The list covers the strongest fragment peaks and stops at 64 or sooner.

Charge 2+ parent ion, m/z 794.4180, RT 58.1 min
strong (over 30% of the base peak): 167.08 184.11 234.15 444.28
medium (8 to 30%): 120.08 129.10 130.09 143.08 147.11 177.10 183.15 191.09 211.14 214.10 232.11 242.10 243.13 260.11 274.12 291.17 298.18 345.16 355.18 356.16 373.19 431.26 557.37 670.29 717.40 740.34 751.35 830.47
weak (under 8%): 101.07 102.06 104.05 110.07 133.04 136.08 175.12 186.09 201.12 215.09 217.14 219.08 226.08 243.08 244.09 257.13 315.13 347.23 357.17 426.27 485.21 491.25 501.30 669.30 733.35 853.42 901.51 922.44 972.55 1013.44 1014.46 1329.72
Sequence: QMLENAALC[Carbamidomethyl]LPISK
Confidence in the match: 99%
PTMs: carbamidomethylation on C9; Molecular formula: C68H118N18O21S2; Share of listed intensity explained: 72%; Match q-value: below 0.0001; Order taken from the database: Q1-M2, E4-N5
Identified fragments: 101.07: a1, 102.06: E immonium, 104.05: M immonium, 129.10: y1-H2O, 130.09: y1-NH3, 133.04: C(cam) immonium, 143.08: int. AA, 147.11: y1, 183.15: int. LP-CO, 186.09: int. NA, 201.12: int. IS, 211.14: int. LP, 226.08: int. EN-H2O, 232.11: a2, 234.15: y2, 242.10: b2-H2O, 243.08: b2-NH3, 243.13: int. LE, 244.09: int. EN, 257.13: int. NAA, 260.11: b2, 274.12: int. LC[Carbamidomethyl], 298.18: int. PIS, 315.13: int. ENA, 345.16: int. ALC[Carbamidomethyl], 347.23: y3, 355.18: b3-H2O, 356.16: b3-NH3, 373.19: b3, 426.27: y4-H2O, 444.28: y4, 485.21: b4-NH3, 557.37: y5, 669.30: b6-H2O, 670.29: b6-NH3, 717.40: y6, 740.34: b7-H2O, 830.47: y7, 853.42: b8-H2O, 901.51: y8, 972.55: y9, 1013.44: b9-H2O

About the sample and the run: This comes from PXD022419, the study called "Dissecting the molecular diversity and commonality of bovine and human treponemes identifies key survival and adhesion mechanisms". The sample: material: cell pellet. Digestion: trypsin. Data were collected on Q Exactive.